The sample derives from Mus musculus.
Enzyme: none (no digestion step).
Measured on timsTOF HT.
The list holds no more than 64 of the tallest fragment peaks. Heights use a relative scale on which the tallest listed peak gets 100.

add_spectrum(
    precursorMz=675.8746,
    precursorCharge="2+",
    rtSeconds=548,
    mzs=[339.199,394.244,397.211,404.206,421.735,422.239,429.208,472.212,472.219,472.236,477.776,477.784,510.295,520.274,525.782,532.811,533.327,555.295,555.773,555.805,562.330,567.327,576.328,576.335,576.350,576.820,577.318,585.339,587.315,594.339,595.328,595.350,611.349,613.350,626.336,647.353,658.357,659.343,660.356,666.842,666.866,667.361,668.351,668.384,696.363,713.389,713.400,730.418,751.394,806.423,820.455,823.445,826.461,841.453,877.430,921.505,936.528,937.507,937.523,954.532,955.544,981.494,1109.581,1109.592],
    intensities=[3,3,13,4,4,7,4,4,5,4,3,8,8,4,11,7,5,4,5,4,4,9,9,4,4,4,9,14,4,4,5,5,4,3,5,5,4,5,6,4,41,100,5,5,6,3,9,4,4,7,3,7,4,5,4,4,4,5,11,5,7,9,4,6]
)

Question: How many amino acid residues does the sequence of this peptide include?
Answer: It contains 12 residues.

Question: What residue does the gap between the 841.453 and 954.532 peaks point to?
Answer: gap=113.079; residue=leucine or isoleucine (L/I); residue mass=113.084

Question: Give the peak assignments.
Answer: 397.211 y3 +KSY; 510.295 y4 +L; 981.494 y9; 1109.592 y10 +K; 555.295 y10^2; 585.339 b5; 713.389 b7 +GA; 841.453 b8 +Q; 954.532 b9 +L; 477.776 b9^2; 877.430 y8-NH3; 567.327 b5-H2O; 696.363 b7-NH3; 823.445 b8-H2O; 936.528 b9-H2O; 937.507 b9-NH3; 532.811 b10-H2O^2; 576.328 b11-H2O^2; 576.820 b11-NH3^2; 666.866 precursor-H2O^2; 667.361 precursor-NH3^2

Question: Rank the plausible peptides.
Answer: QLKSQGAQLKSY
Confidence: 99%
Other candidates: none

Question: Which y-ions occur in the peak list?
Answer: y3, y4, y9 and y10.

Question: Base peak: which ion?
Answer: The annotation at m/z 667.361 is precursor-NH3^2, which stands for the whole peptide after loss of ammonia.

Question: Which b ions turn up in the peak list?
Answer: b5, b7, b8 and b9.